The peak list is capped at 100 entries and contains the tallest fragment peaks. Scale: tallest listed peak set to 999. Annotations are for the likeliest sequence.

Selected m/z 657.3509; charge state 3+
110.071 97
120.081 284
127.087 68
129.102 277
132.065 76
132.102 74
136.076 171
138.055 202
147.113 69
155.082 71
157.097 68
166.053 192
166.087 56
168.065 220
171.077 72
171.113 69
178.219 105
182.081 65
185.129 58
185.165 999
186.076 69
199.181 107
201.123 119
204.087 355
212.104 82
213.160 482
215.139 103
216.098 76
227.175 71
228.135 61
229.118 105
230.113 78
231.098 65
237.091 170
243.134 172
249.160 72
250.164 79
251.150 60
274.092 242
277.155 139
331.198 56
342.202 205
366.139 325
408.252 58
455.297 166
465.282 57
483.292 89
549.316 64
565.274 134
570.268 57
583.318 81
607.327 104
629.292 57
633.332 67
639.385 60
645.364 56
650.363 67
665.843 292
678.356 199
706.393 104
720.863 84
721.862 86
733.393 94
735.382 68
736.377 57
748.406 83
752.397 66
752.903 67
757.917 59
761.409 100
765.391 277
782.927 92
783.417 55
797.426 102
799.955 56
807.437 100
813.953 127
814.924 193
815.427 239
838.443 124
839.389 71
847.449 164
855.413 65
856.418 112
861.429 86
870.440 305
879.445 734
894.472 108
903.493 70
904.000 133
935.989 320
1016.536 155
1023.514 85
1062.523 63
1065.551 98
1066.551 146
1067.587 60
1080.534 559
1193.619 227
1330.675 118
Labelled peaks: 166.05 is y1+; 237.09 is y2+; 607.33 is y5+; 706.39 is y6+; 807.44 is y7+; 894.47 is y8+; 1023.51 is y9+; 1080.53 is y10+; 1193.62 is y11+; 1330.68 is y12+; 665.84 is y12++; 765.39 is y14++; 814.92 is y15++; 879.45 is y16++; 935.99 is y17++; 213.16 is b2+; 342.20 is b3+; 1016.54 is y10-CH4SO+; 1062.52 is y10-H2O+; 720.86 is y13-H2O++; 733.39 is y14-CH4SO++; 782.93 is y15-CH4SO++; 847.45 is y16-CH4SO++; 870.44 is y16-H2O++; 185.17 is a2+; 171.11 is internal-VA; 185.13 is internal-IA; 201.12 is internal-TV; 215.14 is internal-TI; 229.12 is internal-EV; 243.13 is internal-LE; 251.15 is internal-HL; 110.07 is imm(H); 815.43 is y15++ iso1
Assignment: VLEVAQHLGESTVRTIAM[+15.9949]
Confidence: high, 99%
Mods: oxidation on M18
Explained intensity: 51%
Source protein: ATP synthase F(1) complex subunit beta, mitochondrial (ATP5F1B, P06576)
Location: 96-113
Taxon: Homo sapiens
Measured neutral mass: 1969.031 Da
Order not shown by the fragments: A5-Q6, R14-I16

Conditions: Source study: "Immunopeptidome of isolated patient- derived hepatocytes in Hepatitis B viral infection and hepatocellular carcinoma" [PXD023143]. Sample organism: Homo sapiens. Sample conditions: extract: HLA-I bound peptides (immunoprecipitation). Digestion: none; peptides measured without protease treatment. Instrument: Orbitrap Fusion Lumos (fragmentation by HCD).